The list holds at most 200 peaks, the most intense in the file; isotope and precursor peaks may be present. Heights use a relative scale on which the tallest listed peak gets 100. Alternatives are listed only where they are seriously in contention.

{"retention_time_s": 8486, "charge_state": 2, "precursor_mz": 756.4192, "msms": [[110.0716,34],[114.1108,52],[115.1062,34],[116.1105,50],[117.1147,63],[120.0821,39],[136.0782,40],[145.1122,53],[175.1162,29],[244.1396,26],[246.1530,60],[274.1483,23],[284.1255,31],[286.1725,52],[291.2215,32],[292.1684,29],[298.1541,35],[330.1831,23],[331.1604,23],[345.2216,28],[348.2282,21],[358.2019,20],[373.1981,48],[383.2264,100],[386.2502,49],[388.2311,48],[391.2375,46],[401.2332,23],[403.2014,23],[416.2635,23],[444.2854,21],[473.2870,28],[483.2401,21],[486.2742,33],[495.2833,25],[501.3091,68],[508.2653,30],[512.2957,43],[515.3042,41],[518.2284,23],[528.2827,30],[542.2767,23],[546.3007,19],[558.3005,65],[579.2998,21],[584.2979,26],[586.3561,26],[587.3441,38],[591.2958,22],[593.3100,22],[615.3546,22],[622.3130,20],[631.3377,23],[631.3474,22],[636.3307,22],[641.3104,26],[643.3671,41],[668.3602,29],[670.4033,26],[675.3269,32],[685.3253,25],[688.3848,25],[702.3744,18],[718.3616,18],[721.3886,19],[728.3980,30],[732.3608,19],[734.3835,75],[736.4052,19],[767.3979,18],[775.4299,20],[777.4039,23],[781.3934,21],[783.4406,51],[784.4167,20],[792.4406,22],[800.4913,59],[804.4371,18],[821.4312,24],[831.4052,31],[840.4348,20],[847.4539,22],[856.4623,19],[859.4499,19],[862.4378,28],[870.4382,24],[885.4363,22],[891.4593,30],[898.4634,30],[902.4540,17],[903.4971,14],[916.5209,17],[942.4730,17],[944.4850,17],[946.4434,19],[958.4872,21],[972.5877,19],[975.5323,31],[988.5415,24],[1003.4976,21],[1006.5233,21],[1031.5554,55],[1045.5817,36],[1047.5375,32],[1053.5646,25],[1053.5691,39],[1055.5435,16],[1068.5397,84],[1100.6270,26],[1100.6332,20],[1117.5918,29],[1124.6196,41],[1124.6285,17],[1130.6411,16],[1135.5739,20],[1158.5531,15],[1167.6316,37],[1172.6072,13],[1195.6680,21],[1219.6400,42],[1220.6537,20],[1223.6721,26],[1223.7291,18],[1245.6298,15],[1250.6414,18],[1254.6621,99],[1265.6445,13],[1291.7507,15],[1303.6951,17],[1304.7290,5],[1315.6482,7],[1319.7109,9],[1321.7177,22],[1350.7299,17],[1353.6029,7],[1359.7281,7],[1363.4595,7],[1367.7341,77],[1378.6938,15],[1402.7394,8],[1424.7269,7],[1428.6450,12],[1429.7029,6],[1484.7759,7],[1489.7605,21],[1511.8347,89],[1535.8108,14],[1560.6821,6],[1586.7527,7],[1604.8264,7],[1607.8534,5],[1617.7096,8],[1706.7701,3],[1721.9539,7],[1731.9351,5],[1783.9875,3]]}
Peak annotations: 175.1162 [y1], 246.1530 [y2], 1068.5397 [y9], 1167.6316 [y10], 584.2979 [y10²⁺], 1254.6621 [y11], 345.2216 [b2], 444.2854 [b3], 501.3091 [b4], 1319.7109 [b11-H2O], 120.0821 [imm(F)], 136.0782 [imm(Y)], 114.1108 [reporter ion], 115.1062 [reporter ion], 116.1105 [reporter ion], 117.1147 [reporter ion]
Call: (+144.10)-LSVGIYNLFDAR
Probability: 90%
PTMs: an iTRAQ 4-plex tag on the N-terminus | Calculated mass: 1510.8266 Da | Precursor error: -1.8 ppm | Bond coverage: 6 of 11 | Protein match: TonB-dependent receptor (DN052_10970, A0A2W1K2E9) | Protein positions: 737-748 | Organism: Acidithiobacillus ferrooxidans

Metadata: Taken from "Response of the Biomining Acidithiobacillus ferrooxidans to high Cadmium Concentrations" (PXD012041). The sample derives from Acidithiobacillus ferrooxidans ATCC 53993. Recorded for this sample: strain: ATCC 53993; material: cells; itraq mix: control (114), adapted to 100 mM CdSO4 (115), 60 min shock in 75 mM CdSO4 (116). Cleavage enzyme: trypsin. Recorded on TripleTOF 5600.